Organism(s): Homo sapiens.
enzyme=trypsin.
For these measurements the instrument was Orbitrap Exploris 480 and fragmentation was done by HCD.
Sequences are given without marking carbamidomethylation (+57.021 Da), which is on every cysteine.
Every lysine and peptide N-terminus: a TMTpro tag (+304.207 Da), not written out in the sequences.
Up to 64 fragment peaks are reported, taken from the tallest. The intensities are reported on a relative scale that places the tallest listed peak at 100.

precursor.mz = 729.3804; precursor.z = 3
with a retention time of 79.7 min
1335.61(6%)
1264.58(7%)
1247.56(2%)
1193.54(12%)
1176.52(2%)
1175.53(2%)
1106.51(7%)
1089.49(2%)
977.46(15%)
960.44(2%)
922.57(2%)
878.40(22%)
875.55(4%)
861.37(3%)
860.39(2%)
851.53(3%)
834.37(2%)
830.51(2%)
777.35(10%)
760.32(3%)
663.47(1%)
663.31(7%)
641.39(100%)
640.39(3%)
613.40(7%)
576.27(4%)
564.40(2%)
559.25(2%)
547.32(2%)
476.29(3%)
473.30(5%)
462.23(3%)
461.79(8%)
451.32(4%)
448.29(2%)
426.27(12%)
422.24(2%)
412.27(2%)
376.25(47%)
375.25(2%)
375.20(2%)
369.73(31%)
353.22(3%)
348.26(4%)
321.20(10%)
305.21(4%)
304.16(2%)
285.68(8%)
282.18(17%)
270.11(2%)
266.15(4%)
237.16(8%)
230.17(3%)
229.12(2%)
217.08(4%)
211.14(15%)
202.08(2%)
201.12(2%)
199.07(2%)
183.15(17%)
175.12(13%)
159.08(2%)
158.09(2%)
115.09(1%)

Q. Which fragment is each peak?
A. y1 (175.12), y2 (304.16), y3 (375.20), y4 (462.23), y5 (576.27), y6 (663.31), y7 (777.35), y8 (878.40), y9 (977.46), y10 (1106.51), y11 (1193.54), y12 (1264.58), y13 (1335.61), b1 (376.25), b2 (473.30), b4 (641.39), b6 (851.53), b7 (922.57), y1-NH3 (158.09), y5-NH3 (559.25), y7-NH3 (760.32), y8-H2O (860.39), y8-NH3 (861.37), y9-NH3 (960.44), y10-NH3 (1089.49), y11-H2O (1175.53), y11-NH3 (1176.52), y12-NH3 (1247.56), a1 (348.26), a4 (613.40), internal AS (159.08), internal PL-CO (183.15), internal SE-H2O (199.07), internal VT (201.12), internal NS (202.08), internal PL (211.14), internal SE (217.08), internal EV (229.12), internal PPA (266.15), internal APL (282.18), internal APLA (353.22), internal PPAPL (476.29), internal PPAPLA (547.32), cleaved tag (305.21)

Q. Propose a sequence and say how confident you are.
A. APPAPLAASEVTNSNSAER
Match probability: 0.99

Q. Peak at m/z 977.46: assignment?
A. That peak, m/z 977.46, is y9: the last 9 residues (VTNSNSAER), charge 1+.

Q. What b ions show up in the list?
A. b1, b2, b4, b6 and b7.

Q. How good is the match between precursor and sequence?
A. The error is -4.8 ppm, given a calculated m/z of 729.3839.

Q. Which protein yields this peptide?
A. Inner nuclear membrane protein Man1 (LEMD3, Q9Y2U8), residues 172 to 190.